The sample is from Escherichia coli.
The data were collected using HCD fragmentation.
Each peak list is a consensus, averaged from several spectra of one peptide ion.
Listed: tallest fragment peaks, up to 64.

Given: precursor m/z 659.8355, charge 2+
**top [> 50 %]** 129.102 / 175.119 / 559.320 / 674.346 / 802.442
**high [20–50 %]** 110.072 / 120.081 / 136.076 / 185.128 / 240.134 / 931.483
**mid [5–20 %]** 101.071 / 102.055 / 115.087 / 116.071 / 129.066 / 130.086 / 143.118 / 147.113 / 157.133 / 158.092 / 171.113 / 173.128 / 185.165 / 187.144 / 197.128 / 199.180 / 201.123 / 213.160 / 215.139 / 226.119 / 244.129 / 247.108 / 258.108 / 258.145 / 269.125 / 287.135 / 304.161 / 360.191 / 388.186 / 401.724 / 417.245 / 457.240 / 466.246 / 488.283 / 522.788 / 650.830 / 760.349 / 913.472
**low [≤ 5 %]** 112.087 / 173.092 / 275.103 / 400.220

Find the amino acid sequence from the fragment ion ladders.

A precursor at m/z 659.8355 with charge 2+ means a neutral mass of 1317.656 Da.

y series, reading in from the C-terminus, initial value water plus a proton (19.018):
y1 175.119: +156.101 = R
y2 304.161: +129.042 = E
y3 417.245: +113.084 = L/I
y4 488.283: +71.038 = A
y5 559.320: +71.037 = A
y6 674.346: +115.026 = D
y7 802.442: +128.096 = K
y8 931.483: +129.041 = E
Gap between the last y ion and the whole peptide (MH+): 387.18 = a gap, not read here

The b ladder begins at 1.007 (a proton) and is read from the N-terminus:
b? 275.103: +274.096 = a gap, not read here
b? 388.186: +113.083 = L/I
b? 760.349: +372.163 = tentatively W + W

Putting the steps together: [274.096]LEKDAALER. This is not a full sequence. L is written for L/I.

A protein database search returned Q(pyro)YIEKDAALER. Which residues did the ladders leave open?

274.096 = Q(pyro)Y (calculated 274.095)
Whole peptide: calculated 1317.656 Da, measured 1317.656.

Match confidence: 99%
Marked peaks: 102.055 imm. E, 112.087 imm. R-NH3, 136.076 imm. Y, 157.133 internal AL-CO, 158.092 y1-NH3, 175.119 y1, 185.128 internal AL, 240.134 internal EK-H2O, 244.129 internal KD, 247.108 a2, 258.108 internal DAA, 258.145 internal EK, 275.103 b2, 287.135 y2-NH3, 304.161 y2, 360.191 a3, 388.186 b3, 400.220 y3-NH3, 401.724 y7++, 417.245 y3, 457.240 y8-H2O++, 466.246 y8++, 488.283 y4, 522.788 y9++, 559.320 y5, 650.830 p-H2O++, 674.346 y6, 760.349 b6, 802.442 y7, 913.472 y8-H2O, 931.483 y8